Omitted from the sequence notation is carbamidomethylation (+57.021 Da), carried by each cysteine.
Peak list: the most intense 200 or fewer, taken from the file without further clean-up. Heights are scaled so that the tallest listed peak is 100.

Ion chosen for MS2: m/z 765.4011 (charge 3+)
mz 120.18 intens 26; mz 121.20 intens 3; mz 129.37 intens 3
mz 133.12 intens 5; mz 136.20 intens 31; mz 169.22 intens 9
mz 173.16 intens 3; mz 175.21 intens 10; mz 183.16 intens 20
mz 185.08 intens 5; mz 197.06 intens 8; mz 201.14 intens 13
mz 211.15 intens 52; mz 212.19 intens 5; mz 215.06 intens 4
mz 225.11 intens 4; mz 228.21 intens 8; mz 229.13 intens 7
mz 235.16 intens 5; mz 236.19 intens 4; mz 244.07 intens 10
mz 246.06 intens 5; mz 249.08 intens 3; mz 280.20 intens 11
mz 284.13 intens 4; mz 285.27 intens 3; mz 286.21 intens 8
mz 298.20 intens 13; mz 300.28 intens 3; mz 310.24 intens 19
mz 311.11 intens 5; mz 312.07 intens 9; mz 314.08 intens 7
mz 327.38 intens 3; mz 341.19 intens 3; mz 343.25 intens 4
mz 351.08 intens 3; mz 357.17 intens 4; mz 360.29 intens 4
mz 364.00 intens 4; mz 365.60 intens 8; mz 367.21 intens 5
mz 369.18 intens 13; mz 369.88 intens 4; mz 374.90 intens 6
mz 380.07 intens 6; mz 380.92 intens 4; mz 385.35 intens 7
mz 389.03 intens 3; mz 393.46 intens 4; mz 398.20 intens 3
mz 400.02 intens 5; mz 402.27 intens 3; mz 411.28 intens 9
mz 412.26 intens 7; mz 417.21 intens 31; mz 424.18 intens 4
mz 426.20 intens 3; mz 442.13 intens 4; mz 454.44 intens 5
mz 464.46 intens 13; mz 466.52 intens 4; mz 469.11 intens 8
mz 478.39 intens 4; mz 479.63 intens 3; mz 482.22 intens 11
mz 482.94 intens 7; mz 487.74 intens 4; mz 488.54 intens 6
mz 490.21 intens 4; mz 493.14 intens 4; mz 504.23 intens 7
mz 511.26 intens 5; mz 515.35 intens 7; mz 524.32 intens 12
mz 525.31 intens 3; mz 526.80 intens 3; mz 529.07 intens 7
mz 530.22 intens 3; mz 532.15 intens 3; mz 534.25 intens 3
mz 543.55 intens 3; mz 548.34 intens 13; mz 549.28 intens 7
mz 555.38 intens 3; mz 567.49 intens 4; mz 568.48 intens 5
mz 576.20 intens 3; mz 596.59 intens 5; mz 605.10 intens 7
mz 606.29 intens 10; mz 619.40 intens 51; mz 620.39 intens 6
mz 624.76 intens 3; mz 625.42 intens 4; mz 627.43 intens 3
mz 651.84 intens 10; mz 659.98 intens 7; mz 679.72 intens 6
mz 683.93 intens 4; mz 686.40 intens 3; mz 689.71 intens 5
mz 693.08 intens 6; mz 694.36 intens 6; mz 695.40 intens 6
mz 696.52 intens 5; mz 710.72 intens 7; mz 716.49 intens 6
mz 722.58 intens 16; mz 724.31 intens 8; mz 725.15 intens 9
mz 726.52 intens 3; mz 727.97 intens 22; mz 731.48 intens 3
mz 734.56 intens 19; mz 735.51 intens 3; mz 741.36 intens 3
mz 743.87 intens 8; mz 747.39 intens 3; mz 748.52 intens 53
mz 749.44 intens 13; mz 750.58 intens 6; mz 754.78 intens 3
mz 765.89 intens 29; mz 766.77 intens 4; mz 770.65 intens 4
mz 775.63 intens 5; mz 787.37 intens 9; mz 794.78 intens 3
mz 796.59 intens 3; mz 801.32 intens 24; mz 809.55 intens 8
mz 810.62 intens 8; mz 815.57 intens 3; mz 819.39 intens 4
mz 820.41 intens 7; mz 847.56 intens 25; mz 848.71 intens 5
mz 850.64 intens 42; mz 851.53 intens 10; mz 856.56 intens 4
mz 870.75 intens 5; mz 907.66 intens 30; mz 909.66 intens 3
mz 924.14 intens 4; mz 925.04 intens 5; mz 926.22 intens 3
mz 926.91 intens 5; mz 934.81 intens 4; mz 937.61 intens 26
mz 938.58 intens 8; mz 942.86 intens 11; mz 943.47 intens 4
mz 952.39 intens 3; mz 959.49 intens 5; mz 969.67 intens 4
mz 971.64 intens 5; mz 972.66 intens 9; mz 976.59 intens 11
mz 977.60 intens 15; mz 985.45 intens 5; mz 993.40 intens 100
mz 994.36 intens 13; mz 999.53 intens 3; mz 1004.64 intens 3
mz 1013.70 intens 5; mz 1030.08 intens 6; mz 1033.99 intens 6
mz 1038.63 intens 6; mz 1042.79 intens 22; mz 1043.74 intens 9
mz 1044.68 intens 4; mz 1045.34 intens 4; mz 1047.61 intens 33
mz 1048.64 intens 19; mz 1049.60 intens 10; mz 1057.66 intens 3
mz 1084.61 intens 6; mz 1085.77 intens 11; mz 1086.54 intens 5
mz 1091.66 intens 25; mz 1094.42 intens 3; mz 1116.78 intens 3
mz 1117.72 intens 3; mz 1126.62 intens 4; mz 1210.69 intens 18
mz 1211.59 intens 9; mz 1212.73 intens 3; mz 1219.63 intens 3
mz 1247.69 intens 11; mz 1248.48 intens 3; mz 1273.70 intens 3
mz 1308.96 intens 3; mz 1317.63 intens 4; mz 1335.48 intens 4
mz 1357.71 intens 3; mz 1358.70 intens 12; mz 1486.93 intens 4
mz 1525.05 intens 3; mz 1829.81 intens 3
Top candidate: LPVTALVDQFYAEVEAMGGKR
Posterior probability: 0.99
Formula: C103H164N26O31S | Calculated monoisotopic mass: 2293.1777 Da | Precursor error: +1.7 ppm | Intensity explained: 47% | Neutral mass: 2293.181 Da
Annotation:
| m/z | ion |
|---|---|
| 175.21 | y1 +R |
| 360.29 | y3 +GK |
| 417.21 | y4 +G |
| 548.34 | y5 +M |
| 619.40 | y6 +A |
| 748.52 | y7 +E |
| 847.56 | y8 +V |
| 976.59 | y9 +E |
| 1047.61 | y10 +A |
| 524.32 | y10 2+ |
| 1210.69 | y11 +Y |
| 606.29 | y11 2+ |
| 1357.71 | y12 +F |
| 801.32 | y14 2+ +DQ |
| 850.64 | y15 2+ +V |
| 942.86 | y17 2+ +AL |
| 993.40 | y18 2+ +T |
| 1042.79 | y19 2+ +V |
| 727.97 | y20 3+ +P |
| 211.15 | b2 +LP |
| 310.24 | b3 +V |
| 411.28 | b4 +T |
| 482.22 | b5 +A |
| 809.55 | b8 +LVD |
| 937.61 | b9 +Q |
| 1084.61 | b10 +F |
| 1247.69 | b11 +Y |
| 724.31 | b13 2+ +AE |
| 286.21 | y2-NH3 |
| 734.56 | y13-H2O 2+ |
| 183.16 | a2 |
| 120.18 | imm F |
| 136.20 | imm Y |
| 620.39 | y6 M+1 |
| 749.44 | y7 M+1 |
| 848.71 | y8 M+1 |
| 938.58 | b9 M+1 |
| 1048.64 | y10 M+1 |
| 1211.59 | y11 M+1 |

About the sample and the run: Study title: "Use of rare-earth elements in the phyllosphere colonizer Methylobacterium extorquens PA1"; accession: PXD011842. Biological source: Methylorubrum extorquens PA1. Conditions of this sample: strain: PA1; material: bacterial cells. Peptides were produced with trypsin as the protease. Setup: Orbitrap Fusion, HCD. MS2 resolution: low (0.5 m/z tolerance).